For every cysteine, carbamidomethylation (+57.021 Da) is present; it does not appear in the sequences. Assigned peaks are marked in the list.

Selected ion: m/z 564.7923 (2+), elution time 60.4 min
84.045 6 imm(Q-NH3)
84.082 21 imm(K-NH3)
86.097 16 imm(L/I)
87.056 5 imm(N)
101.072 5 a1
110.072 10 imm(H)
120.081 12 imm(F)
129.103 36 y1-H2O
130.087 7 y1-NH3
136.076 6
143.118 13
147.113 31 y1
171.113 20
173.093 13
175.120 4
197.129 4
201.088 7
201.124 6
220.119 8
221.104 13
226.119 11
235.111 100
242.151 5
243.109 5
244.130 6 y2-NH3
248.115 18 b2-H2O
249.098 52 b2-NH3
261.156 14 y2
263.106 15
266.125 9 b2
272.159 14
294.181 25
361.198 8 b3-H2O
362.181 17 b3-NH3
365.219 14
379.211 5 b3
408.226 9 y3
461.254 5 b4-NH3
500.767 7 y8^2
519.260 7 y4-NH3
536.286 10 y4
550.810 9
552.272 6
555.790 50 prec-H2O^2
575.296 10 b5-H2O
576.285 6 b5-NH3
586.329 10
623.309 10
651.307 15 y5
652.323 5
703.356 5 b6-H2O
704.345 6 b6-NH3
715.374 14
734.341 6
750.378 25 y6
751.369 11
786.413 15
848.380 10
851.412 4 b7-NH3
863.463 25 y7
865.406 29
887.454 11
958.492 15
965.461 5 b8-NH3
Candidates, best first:
1. QHIVDQFNK: confident
Mods: none; Molecular formula: C50H77N15O15; Monoisotopic mass: 1127.5724 Da; Mass error: -2.0 ppm; Cleavages seen: 8 of 8; Protein: ATP-dependent RNA helicase DBP9 (DBP9, Q06218); Protein positions: 313-321; Protein's organism: Saccharomyces cerevisiae; Stretches of unproven order: none

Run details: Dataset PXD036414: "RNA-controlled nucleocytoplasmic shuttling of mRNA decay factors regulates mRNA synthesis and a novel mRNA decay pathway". The sample material stems from Saccharomyces cerevisiae. Proteolysis was carried out with trypsin. Spectra were recorded on Q Exactive using HCD fragmentation.